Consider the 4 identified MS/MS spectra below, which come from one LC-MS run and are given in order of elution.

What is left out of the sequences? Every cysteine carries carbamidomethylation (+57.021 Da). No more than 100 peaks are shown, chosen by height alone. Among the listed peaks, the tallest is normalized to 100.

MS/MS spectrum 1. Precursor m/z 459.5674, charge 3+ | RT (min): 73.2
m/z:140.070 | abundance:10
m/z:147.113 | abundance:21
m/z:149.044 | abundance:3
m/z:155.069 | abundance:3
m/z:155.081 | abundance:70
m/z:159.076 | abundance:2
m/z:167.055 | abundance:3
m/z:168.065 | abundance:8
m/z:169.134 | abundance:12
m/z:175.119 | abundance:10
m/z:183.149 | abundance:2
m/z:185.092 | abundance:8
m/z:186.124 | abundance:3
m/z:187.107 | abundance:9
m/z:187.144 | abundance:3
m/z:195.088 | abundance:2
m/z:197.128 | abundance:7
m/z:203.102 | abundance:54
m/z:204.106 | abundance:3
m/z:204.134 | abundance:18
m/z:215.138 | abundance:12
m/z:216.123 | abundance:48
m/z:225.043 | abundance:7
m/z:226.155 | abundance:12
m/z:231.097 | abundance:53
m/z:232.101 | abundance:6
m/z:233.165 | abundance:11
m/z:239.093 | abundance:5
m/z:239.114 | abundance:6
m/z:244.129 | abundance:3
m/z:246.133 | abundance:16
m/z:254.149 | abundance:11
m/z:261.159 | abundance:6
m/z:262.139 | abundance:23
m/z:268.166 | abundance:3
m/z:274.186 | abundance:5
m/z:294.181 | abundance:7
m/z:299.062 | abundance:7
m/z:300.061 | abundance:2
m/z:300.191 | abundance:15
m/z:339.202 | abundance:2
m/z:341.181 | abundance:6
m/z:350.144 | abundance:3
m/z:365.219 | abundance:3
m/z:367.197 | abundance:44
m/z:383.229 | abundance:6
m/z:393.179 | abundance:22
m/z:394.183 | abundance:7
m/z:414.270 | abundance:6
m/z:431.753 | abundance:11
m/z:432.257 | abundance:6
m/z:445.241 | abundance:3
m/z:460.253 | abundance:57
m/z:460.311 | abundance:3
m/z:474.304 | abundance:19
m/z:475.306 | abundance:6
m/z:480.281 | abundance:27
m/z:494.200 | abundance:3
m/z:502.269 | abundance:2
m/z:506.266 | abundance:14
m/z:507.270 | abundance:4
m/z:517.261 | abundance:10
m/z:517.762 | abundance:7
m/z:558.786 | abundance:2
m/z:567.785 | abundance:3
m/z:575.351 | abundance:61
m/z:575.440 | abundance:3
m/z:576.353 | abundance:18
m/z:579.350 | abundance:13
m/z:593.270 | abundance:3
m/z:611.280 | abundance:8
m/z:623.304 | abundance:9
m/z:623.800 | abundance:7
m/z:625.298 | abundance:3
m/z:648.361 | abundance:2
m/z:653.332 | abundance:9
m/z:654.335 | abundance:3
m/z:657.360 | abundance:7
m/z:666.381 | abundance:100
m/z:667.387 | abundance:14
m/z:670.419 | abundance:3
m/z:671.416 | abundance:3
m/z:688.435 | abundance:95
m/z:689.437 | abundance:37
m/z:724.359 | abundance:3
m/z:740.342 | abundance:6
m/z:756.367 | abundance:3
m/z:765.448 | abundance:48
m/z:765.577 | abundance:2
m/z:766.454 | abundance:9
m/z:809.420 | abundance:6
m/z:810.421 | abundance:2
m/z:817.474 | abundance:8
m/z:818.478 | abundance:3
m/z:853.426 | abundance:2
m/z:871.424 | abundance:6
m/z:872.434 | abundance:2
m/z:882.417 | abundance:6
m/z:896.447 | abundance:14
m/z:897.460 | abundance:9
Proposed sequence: IETHSGVFIMDK - 90%
Theoretical neutral mass: 1375.6806 Da | Precursor error: -0.2 ppm | Matched intensity: 14% | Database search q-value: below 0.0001 | Protein's organism: Bdellovibrio bacteriovorus | Observed mass: 1375.680 Da
Identified fragments: 147.11 y1; 215.14 a2; 244.13 y2-H2O; 262.14 y2; 393.18 y3; 394.18 y3 isotope; 506.27 y4; 507.27 y4 isotope; 517.26 y9^2+; 517.76 y9^2+ isotope; 558.79 y10-H2O^2+; 567.79 y10^2+; 623.30 y11-H2O^2+; 625.30 b6; 653.33 y5; 654.34 y5 isotope; 724.36 b7; 809.42 y7; 810.42 y7 isotope; 853.43 b8-H2O; 871.42 b8; 872.43 b8 isotope; 896.45 y8
Probable co-eluting peptide: TELTSIVR (2+), giving 175.12 y1; 231.10 b2; 274.19 y2; 474.30 y4; 575.35 y5; 688.44 y6; 817.47 y7

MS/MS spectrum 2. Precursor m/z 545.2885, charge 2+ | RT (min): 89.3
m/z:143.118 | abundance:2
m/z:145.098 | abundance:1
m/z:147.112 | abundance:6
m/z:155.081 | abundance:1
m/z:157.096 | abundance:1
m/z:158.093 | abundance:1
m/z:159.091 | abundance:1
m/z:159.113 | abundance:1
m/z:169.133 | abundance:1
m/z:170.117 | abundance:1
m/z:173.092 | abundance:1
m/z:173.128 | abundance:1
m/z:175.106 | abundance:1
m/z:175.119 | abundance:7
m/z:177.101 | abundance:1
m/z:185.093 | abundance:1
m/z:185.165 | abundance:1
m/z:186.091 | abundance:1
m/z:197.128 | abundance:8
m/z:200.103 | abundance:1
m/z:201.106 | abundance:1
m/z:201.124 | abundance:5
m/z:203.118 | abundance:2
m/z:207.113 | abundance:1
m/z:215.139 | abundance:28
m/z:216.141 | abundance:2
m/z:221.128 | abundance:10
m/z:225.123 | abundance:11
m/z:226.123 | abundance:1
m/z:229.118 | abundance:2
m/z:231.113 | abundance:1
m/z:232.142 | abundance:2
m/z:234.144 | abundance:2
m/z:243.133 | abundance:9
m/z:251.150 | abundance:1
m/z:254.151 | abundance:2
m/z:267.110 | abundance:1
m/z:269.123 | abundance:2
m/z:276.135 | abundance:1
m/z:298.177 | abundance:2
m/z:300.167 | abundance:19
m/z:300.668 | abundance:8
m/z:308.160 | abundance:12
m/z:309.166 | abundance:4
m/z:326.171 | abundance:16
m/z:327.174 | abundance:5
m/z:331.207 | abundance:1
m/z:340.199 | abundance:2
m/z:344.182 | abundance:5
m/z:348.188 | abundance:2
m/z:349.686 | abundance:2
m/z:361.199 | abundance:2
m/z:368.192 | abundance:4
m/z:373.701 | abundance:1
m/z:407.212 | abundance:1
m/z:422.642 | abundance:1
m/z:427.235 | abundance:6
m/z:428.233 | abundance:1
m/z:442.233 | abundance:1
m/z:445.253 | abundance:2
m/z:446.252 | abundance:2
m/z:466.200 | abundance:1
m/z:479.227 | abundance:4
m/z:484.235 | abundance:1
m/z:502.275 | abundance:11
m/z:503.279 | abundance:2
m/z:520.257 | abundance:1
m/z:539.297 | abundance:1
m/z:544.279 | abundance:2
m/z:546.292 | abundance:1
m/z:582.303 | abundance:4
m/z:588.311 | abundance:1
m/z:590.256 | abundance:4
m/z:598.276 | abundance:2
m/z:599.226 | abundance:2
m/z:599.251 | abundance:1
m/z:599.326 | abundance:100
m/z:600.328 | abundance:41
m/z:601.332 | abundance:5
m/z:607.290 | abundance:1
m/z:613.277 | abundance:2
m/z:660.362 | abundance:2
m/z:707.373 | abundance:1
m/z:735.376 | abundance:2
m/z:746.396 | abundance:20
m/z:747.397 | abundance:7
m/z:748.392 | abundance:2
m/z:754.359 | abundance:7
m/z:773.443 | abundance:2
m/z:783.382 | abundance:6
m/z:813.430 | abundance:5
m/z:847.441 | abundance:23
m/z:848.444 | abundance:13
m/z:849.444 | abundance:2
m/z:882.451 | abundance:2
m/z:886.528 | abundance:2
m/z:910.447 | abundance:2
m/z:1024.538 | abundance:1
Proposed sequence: ELTFPGNVGR - 99%
Theoretical neutral mass: 1088.5615 Da | Precursor error: +0.9 ppm | Matched intensity: 69% | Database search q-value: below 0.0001 | Protein's organism: Bdellovibrio bacteriovorus | Observed mass: 1088.562 Da
Identified fragments: 155.08 int(PG); 157.10 int(VG); 158.09 y1-NH3; 175.12 y1; 215.14 a2; 216.14 a2 isotope; 225.12 b2-H2O; 232.14 y2; 243.13 b2; 269.12 int(PGN); 300.17 y6^2+; 300.67 y6^2+ isotope; 326.17 b3-H2O; 327.17 b3-H2O isotope; 331.21 y3; 344.18 b3; 368.19 int(PGNV); 373.70 y7^2+; 445.25 y4; 502.28 y5; 503.28 y5 isotope; 582.30 y6-NH3; 599.33 y6; 600.33 y6 isotope; 601.33 y6 2nd isotope; 746.40 y7; 747.40 y7 isotope; 847.44 y8; 848.44 y8 isotope; 849.44 y8 2nd isotope

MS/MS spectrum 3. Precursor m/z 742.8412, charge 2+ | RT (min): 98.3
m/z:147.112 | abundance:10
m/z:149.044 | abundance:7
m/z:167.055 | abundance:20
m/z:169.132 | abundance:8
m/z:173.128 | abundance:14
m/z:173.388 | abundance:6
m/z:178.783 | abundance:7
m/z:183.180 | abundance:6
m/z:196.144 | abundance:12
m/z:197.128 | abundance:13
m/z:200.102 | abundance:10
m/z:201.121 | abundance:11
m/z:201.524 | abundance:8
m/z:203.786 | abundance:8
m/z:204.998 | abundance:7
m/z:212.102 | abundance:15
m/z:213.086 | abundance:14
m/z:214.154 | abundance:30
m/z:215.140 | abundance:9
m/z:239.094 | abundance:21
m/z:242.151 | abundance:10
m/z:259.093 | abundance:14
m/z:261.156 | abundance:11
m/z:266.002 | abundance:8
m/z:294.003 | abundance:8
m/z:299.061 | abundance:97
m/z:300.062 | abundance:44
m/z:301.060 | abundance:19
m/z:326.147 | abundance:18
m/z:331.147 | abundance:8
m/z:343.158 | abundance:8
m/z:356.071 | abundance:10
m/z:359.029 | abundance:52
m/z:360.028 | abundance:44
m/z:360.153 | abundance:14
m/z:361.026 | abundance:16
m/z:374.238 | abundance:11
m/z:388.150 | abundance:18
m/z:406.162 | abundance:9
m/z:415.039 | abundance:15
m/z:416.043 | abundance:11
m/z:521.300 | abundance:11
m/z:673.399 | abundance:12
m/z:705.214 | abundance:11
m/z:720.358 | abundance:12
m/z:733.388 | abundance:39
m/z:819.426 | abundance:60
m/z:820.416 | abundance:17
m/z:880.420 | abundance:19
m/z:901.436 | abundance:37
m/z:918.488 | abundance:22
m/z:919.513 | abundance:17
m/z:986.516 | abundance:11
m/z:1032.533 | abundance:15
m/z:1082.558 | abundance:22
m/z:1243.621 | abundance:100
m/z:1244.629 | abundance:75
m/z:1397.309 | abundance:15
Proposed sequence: EEFAQM[+15.9949]PDFLNK - 90%
Theoretical neutral mass: 1483.6653 Da | Precursor error: +1.7 ppm | Matched intensity: 12% | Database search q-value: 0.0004 | Protein's organism: Bdellovibrio bacteriovorus | Observed mass: 1483.668 Da
Identified fragments: 147.11 y1; 259.09 b2; 261.16 y2; 374.24 y3; 388.15 b3-H2O; 406.16 b3; 521.30 y4; 733.39 y6; 880.42 y7

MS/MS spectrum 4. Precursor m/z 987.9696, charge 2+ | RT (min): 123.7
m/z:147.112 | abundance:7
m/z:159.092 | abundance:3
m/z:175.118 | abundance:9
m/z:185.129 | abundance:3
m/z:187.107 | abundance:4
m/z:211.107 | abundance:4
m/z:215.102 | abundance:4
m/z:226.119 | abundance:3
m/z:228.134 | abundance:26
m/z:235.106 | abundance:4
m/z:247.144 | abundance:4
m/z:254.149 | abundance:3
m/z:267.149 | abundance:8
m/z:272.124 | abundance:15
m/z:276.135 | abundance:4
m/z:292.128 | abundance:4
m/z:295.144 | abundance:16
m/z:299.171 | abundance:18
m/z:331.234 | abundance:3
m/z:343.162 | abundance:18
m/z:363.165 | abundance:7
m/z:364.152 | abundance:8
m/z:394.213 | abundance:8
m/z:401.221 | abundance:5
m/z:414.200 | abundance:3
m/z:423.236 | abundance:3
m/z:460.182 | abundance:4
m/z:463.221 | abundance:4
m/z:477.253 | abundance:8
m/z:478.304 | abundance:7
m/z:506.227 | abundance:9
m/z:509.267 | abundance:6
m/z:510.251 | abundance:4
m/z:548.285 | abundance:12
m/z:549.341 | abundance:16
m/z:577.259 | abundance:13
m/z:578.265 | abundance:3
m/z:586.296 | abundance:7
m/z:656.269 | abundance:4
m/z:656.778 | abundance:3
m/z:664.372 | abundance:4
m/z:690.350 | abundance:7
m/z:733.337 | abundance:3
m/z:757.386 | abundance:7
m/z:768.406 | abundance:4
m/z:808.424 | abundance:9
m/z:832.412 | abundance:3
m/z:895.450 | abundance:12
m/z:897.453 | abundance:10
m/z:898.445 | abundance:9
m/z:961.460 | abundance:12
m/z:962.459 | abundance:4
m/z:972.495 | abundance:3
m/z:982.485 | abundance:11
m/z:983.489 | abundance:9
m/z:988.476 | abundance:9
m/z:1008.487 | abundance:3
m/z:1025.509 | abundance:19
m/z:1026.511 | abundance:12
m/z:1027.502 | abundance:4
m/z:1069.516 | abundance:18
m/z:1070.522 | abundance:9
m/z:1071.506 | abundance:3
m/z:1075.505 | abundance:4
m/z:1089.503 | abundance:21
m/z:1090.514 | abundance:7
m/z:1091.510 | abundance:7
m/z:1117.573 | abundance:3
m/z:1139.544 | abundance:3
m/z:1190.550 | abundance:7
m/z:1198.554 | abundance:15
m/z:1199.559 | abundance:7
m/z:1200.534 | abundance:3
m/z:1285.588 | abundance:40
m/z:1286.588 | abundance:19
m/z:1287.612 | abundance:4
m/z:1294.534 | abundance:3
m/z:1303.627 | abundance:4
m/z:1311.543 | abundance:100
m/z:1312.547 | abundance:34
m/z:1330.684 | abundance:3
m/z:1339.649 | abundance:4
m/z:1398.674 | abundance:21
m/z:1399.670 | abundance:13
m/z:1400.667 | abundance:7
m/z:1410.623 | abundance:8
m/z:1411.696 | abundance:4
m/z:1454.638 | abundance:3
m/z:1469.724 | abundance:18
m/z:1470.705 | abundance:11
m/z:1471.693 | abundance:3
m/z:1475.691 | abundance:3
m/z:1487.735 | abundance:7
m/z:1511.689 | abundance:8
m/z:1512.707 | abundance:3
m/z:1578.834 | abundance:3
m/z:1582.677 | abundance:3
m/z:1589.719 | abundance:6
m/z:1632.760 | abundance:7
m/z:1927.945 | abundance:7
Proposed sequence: DVGAYALSESSSGSDAFALK - 99%
Theoretical neutral mass: 1973.9218 Da | Precursor error: +1.4 ppm | Matched intensity: 40% | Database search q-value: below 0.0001 | Protein's organism: Bdellovibrio bacteriovorus | Observed mass: 1973.925 Da
Identified fragments: 147.11 y1; 187.11 a2; 215.10 b2; 228.13 int(VGA); 272.12 b3; 292.13 int(GAY); 331.23 y3; 343.16 b4; 363.17 int(GAYA); 478.30 y4; 506.23 b5; 549.34 y5; 577.26 b6; 578.27 b6 isotope; 664.37 y6; 690.35 b7; 808.42 y8; 895.45 y9; 982.49 y10; 983.49 y10 isotope; 1069.52 y11; 1070.52 y11 isotope; 1198.55 y12; 1199.56 y12 isotope; 1285.59 y13; 1286.59 y13 isotope; 1398.67 y14; 1399.67 y14 isotope; 1400.67 y14 2nd isotope; 1469.72 y15; 1632.76 y16

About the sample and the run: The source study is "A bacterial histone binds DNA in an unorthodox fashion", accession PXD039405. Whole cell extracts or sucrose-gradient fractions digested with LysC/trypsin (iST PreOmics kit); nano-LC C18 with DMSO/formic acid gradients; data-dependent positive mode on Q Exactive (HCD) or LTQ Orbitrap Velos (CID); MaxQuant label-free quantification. Sample conditions: organism: Bdellovibrio bacteriovorus; material: cells; extract: whole cell extract; method: Q Exactive, HCD, 120 min gradient. Proteins were proteolysed with trypsin. The technique used to fragment the peptides was HCD.